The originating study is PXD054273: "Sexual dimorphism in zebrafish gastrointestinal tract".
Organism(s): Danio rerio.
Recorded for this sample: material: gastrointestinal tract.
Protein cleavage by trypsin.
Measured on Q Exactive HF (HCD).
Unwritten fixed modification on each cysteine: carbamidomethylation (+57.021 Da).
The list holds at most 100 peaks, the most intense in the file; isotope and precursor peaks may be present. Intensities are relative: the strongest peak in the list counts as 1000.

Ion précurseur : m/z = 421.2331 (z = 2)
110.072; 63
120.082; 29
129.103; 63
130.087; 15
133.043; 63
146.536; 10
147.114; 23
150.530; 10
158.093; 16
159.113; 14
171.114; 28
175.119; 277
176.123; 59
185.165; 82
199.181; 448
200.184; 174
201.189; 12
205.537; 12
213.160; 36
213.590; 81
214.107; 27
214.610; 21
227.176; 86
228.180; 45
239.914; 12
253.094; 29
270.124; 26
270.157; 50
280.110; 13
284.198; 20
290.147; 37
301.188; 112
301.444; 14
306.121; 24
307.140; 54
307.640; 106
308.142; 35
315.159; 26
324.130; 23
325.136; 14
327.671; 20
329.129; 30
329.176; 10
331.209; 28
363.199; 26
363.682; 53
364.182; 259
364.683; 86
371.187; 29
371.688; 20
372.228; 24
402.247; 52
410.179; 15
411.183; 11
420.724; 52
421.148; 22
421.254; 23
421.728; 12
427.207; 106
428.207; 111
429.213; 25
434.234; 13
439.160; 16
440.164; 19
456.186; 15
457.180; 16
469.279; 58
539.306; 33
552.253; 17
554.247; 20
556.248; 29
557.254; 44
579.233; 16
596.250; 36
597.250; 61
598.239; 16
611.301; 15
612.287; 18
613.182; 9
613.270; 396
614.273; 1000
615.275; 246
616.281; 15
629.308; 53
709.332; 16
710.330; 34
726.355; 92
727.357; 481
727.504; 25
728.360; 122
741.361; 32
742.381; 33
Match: VLCPAPGK
Match probability: 90%
Formula: C37H64N10O10S; Calculated monoisotopic mass: 840.4528 Da; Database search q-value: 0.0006; Residues whose order the peaks leave open: V1-L2, P6-G7
Explained peaks:
* 129.103 = y1-H2O
* 130.087 = y1-NH3
* 133.043 = immonium C(cam)
* 147.114 = y1
* 185.165 = a2
* 213.160 = b2
* 301.188 = y3
* 315.159 = y6++
* 372.228 = y4
* 469.279 = y5
* 612.287 = y6-NH3
* 629.308 = y6